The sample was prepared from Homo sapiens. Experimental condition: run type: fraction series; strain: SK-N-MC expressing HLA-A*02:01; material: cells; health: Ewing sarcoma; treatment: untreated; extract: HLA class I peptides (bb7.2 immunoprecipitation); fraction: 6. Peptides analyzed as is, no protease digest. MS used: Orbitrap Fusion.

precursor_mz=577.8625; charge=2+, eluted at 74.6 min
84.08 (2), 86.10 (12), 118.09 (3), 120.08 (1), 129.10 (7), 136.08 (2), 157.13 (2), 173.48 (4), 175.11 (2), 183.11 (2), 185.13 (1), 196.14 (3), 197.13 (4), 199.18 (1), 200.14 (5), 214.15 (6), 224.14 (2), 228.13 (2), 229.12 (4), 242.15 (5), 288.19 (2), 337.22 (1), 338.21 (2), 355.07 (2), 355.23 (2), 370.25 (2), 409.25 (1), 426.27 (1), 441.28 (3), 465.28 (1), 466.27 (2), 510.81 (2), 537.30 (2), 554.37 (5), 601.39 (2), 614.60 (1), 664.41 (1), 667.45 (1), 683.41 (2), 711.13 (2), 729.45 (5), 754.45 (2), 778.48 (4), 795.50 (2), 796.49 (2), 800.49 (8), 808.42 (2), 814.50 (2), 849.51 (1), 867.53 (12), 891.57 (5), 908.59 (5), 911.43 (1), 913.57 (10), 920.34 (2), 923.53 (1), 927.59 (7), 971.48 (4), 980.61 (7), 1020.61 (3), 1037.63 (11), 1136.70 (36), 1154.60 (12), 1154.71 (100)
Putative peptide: QLLAGAKIIEV
Confidence: 99%
PTMs: none
Theoretical neutral mass: 1153.7071 Da
Share of listed intensity explained: 58%
Bonds covered: 6 of 10
Observed mass: 1153.710 Da
Peaks accounted for: parent at 1154.71, Imm-L/I at 86.10, b_10 at 1037.63, y_9 at 913.57, y_8 at 800.49, a_2 at 214.15, b_9-NH3 at 891.57, y_7 at 729.45, b_2 at 242.15, b_9 at 908.59, b_8-NH3 at 778.48, y_2-H2O at 229.12, b_10-NH3 at 1020.61, y_1 at 118.09, b_3-NH3 at 338.21, b_2-H2O at 224.14, b_3 at 355.23, b_5-NH3 at 466.27, Imm-K-NH3 at 84.08, b_10-NH3++ at 510.81, b_6-NH3 at 537.30, int GAKI at 370.25, y_5 at 601.39, b_4-NH3 at 409.25, b_5-H2O at 465.28, b_7-H2O at 664.41, b_3-H2O at 337.22, b_4 at 426.27